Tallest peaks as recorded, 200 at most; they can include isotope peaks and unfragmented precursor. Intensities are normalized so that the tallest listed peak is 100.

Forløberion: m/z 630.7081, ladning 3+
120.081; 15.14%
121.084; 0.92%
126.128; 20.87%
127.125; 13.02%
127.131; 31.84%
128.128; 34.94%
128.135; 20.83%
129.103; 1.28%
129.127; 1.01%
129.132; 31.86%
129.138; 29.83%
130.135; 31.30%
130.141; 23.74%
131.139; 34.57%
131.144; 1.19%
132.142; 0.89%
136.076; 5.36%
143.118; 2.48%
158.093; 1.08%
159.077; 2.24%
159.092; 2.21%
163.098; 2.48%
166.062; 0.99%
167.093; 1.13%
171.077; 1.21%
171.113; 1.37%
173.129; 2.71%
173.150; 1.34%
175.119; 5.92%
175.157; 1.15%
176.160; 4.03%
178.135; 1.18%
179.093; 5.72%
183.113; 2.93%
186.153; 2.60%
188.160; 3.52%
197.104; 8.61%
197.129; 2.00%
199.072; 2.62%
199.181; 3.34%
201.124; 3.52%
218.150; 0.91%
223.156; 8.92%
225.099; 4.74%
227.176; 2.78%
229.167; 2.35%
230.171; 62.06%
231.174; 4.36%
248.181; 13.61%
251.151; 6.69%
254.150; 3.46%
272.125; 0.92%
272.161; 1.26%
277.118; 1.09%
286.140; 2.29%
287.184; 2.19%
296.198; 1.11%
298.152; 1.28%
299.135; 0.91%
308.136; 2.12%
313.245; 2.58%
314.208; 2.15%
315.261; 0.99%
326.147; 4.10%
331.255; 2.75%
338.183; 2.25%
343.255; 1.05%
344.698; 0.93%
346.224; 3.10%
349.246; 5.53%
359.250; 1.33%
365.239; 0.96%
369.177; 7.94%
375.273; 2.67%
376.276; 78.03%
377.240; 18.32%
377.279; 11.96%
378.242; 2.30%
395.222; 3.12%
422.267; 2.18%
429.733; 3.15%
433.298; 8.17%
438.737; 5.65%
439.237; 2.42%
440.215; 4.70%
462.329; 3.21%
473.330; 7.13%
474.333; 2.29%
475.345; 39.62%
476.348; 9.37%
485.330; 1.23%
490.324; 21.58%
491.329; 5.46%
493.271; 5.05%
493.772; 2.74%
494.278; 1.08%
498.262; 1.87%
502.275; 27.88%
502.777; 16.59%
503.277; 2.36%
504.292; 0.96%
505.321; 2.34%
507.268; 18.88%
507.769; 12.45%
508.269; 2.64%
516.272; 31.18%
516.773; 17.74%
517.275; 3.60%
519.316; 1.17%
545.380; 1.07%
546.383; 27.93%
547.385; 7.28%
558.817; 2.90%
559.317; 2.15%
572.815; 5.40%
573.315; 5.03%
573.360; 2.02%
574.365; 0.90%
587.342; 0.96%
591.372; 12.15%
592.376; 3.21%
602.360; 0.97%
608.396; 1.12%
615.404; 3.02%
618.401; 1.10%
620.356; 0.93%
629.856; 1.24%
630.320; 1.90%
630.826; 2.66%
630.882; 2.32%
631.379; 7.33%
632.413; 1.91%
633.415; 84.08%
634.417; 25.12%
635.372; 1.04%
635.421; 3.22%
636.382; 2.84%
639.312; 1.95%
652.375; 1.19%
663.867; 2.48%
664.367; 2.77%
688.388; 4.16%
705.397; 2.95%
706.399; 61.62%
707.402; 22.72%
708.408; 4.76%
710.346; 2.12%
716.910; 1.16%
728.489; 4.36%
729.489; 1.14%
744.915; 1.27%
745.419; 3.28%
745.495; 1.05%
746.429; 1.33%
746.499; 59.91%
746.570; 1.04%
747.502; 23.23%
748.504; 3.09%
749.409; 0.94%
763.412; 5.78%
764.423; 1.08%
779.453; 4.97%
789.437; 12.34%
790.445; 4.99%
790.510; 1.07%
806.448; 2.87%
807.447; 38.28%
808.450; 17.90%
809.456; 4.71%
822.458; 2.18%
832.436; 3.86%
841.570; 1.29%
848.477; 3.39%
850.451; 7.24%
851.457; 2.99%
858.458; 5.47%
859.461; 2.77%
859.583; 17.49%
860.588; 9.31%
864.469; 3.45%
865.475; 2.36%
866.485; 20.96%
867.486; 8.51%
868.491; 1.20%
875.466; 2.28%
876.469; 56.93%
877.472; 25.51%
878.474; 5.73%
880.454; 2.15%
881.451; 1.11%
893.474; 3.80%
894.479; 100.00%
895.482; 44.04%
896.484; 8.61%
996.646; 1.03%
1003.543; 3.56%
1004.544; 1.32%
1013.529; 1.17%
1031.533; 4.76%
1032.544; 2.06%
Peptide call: (tmt)-FLTDTSHLLSAVK(tmt), 99%
PTMs: a TMT 6/10/11-plex tag on the N-terminus and a TMT 6/10/11-plex tag on K13; Theoretical neutral mass: 1889.1028 Da; Explained intensity: 83%; Cleavages seen: 12 of 12; Source protein: Nesprin-2 (SYNE2, Q8WXH0); Organism: Homo sapiens
Assignments: 120.081 [imm. F], 121.084 [imm. F isotope], 126.128 [reporter ion], 127.125 [reporter ion], 127.131 [reporter ion], 128.128 [reporter ion], 128.135 [reporter ion], 129.127 [reporter ion], 129.132 [reporter ion], 129.138 [reporter ion], 130.135 [reporter ion], 130.141 [reporter ion], 131.139 [reporter ion], 131.144 [reporter ion], 132.142 [reporter ion isotope], 143.118 [internal AV-CO], 159.077 [internal SA], 171.113 [internal AV], 173.129 [internal LS-CO], 183.113 [internal LS-H2O], 197.104 [internal SH-CO], 199.181 [internal LL-CO], 201.124 [internal LS], 223.156 [internal HL-CO], 225.099 [internal SH], 227.176 [internal LL], 230.171 [intact tag], 231.174 [intact tag isotope], 251.151 [internal HL], 254.150 [internal LSA-H2O], 272.161 [internal LSA], 296.198 [internal LLS-H2O], 308.136 [internal TSH-H2O], 314.208 [internal LLS], 326.147 [internal TSH], 338.183 [internal SHL], 349.246 [a1], 359.250 [y1-NH3], 365.239 [y5-NH3++], 376.276 [y1], 377.240 [b1], 377.279 [y1 isotope], 378.242 [b1 isotope], 462.329 [a2], 475.345 [y2], 476.348 [y2 isotope], 490.324 [b2], 491.329 [b2 isotope], 507.268 [b7-H2O++], 507.769 [b7-H2O++ isotope], 508.269 [b7-H2O++ 2nd isotope], 516.272 [b7++], 516.773 [b7++ isotope], 517.275 [b7++ 2nd isotope], 546.383 [y3], 547.385 [y3 isotope], 572.815 [b8++], 573.315 [b8++ isotope], 573.360 [b3-H2O], 574.365 [b3-H2O isotope], 591.372 [b3], 592.376 [b3 isotope], 615.404 [y4-H2O], 620.356 [b9-H2O++], 633.415 [y4], 634.417 [y4 isotope], 635.421 [y4 2nd isotope], 663.867 [b10-H2O++], 664.367 [b10-H2O++ isotope], 688.388 [b4-H2O], 706.399 [b4], 707.402 [b4 isotope], 708.408 [b4 2nd isotope], 728.489 [y5-H2O], 729.489 [y5-H2O isotope], 746.499 [y5], 747.502 [y5 isotope], 748.504 [y5 2nd isotope], 779.453 [a5], 789.437 [b5-H2O], 790.445 [b5-H2O isotope], 807.447 [b5], 808.450 [b5 isotope], 809.456 [b5 2nd isotope], 841.570 [y6-H2O], 859.583 [y6], 860.588 [y6 isotope], 866.485 [a6], 867.486 [a6 isotope], 868.491 [a6 2nd isotope], 876.469 [b6-H2O], 877.472 [b6-H2O isotope], 878.474 [b6-H2O 2nd isotope], 894.479 [b6], 895.482 [b6 isotope], 896.484 [b6 2nd isotope], 996.646 [y7], 1003.543 [a7], 1004.544 [a7 isotope], 1013.529 [b7-H2O], 1031.533 [b7], 1032.544 [b7 isotope]

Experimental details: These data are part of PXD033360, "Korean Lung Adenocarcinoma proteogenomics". Species of origin: Homo sapiens. Conditions of this sample: material: lung tissue; clinical group: never-smoker lung adenocarcinoma without EGFR or ALK alteration; extract: tryptic peptides, high-pH reversed-phase fraction, global proteome; fraction: 24. Protease used: trypsin. Fragmentation by HCD; spectra measured on Q Exactive.